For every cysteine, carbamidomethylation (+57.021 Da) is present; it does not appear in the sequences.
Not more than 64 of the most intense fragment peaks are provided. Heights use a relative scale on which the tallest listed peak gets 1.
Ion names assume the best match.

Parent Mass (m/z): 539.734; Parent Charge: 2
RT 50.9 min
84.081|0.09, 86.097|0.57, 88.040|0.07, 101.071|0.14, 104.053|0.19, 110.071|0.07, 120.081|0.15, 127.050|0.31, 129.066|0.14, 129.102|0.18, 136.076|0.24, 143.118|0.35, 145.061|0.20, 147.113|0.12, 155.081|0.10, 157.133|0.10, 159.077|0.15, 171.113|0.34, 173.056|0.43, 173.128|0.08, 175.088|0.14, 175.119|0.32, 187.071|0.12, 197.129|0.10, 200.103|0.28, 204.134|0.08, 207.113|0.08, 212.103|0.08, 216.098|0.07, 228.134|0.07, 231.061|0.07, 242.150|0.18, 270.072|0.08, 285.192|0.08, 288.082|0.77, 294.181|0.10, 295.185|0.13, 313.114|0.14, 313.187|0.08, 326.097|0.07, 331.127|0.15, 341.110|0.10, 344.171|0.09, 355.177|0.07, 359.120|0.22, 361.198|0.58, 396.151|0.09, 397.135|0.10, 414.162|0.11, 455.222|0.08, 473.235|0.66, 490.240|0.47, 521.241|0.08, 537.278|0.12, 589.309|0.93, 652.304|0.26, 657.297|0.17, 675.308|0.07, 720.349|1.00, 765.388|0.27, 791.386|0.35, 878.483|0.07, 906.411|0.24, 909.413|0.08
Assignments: y1 = 175.119 | y2 = 361.198 | y3 = 490.240 | y4 = 589.309 | y5 = 720.349 | y6 = 791.386 | y7 = 906.411 | b2 = 173.056 | b3 = 288.082 | b4 = 359.120 | y2-NH3 = 344.171 | b3-H2O = 270.072 | b4-H2O = 341.110 | a2 = 145.061 | a4 = 331.127 | internal-DA-CO = 159.077 | internal-DA = 187.071 | internal-DD = 231.061 | immonium D = 88.040 | immonium M = 104.053
Potential peptides: {"GDDAMVEWR": "firm, 99%"}
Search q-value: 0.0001

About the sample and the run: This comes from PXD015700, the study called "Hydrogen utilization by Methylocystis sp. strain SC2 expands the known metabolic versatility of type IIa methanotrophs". Sampled organism(s): Methylocystis hydrogenophila. Recorded for this sample: strain: SC2; material: cells. Peptides were produced with trypsin as the protease. The data come from Q Exactive.